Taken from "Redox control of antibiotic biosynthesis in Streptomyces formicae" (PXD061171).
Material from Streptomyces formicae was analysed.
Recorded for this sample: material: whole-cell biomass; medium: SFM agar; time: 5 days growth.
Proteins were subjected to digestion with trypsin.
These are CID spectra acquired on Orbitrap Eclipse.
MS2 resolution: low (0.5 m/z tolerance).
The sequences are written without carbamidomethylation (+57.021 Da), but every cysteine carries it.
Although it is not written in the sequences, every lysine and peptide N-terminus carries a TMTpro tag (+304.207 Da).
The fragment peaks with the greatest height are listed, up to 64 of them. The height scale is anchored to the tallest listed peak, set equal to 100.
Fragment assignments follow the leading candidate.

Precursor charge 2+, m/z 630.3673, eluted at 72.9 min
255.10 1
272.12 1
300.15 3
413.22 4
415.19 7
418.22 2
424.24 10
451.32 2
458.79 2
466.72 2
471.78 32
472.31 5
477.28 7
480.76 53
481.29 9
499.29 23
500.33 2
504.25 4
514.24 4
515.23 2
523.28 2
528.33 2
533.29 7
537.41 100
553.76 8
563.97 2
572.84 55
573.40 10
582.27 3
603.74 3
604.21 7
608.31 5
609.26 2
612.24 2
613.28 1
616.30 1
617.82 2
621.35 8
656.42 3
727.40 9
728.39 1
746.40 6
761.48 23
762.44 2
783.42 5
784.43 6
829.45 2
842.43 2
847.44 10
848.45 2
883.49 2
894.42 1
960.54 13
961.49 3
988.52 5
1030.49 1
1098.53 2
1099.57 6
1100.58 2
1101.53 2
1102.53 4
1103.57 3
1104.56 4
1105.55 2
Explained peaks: b4 = 761.48, y4 = 499.29, a6 = 960.54, y4-H2O = 481.29, y6 = 727.40, precursor-H2O^2 = 621.35, b2 = 533.29, b6 = 988.52, y4+i = 500.33, b4+i = 762.44, y2 = 272.12, y6+i = 728.39
Putative peptide: LDIDLNPR
Confidence: very likely
Runners-up: n/a
Mods: only the fixed ones
Molecular formula: C49[13C]7H95N13[15N]2O17
Matched intensity: 20%
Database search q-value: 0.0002
From protein: Putative lipoprotein (KY5_3299c, A0A291Q9Z6)
Residues: 181-188
Species: Streptomyces formicae
Observed mass: 1258.720 Da